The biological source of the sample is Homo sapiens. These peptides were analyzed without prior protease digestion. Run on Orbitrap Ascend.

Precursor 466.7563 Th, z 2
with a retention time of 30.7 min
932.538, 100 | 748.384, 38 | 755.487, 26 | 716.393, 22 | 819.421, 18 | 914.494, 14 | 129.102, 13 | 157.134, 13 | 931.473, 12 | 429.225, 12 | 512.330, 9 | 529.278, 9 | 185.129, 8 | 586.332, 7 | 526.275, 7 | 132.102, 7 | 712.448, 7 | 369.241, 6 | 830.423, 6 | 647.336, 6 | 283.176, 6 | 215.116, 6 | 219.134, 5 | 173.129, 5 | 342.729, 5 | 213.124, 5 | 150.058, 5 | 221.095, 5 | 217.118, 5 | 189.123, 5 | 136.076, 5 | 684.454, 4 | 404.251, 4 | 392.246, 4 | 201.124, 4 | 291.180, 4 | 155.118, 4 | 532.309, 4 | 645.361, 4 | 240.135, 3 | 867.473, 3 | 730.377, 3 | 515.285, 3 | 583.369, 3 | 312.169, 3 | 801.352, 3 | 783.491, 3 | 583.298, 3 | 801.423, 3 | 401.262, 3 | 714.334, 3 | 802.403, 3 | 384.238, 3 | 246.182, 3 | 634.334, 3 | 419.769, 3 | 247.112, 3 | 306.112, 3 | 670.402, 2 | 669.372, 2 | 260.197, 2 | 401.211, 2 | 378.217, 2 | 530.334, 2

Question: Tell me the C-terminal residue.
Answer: Leucine or isoleucine [L/I].

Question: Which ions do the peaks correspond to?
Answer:
132.102: y1
157.134: a2
185.129: b2
260.197: y2
404.251: y4
515.285: y5-NH3
532.309: y5
647.336: y6
730.377: y7-H2O
748.384: y7
819.421: y8

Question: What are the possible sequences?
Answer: LATDQGSKL
Confidence in the match: 99%